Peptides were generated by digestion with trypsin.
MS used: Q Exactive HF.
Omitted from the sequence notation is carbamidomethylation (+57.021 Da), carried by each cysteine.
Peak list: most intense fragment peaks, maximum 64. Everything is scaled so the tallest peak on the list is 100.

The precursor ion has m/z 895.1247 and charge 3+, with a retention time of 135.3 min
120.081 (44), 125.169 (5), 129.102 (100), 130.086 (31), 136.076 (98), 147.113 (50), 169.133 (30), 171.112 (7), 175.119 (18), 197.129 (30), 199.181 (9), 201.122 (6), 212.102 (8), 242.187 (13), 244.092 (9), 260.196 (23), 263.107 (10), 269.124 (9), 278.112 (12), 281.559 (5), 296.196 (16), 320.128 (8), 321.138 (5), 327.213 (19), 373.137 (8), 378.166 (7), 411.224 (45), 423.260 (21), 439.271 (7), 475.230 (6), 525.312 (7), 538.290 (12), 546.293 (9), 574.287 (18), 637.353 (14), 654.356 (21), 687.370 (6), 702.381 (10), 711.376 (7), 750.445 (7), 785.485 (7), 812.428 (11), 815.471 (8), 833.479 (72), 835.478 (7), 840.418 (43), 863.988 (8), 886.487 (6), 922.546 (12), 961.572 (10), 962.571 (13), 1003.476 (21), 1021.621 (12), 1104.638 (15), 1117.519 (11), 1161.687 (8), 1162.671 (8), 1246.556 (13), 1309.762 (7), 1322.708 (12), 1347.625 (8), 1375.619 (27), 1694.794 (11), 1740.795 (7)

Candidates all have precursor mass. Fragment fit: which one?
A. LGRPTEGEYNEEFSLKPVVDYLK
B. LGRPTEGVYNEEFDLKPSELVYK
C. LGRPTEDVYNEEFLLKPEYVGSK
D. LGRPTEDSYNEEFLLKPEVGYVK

A, which is LGRPTEGEYNEEFSLKPVVDYLK.

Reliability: very high, 99%
Assignments:
ion	m/z
Imm-F	120.081
y1-H2O+	129.102
y1-NH3+	130.086
Imm-Y	136.076
y1+	147.113
internal PV-CO	169.133
b2+	171.112
internal PV	197.129
internal SL	201.122
y2-H2O+	242.187
internal NE	244.092
y2+	260.196
internal YN	278.112
internal PVV	296.196
b3+	327.213
internal NEE	373.137
internal VDY	378.166
internal PVVD	411.224
y3+	423.260
b5+	525.312
y4+	538.290
internal PVVDY	574.287
y5+	637.353
b6+	654.356
internal PVVDYL	687.370
b7+	711.376
a8+	812.428
y7-H2O+	815.471
y7+	833.479
b8+	840.418
y8+	961.572
b9+	1003.476
b10+	1117.519
y10+	1161.687
b11+	1246.556
b12+	1375.619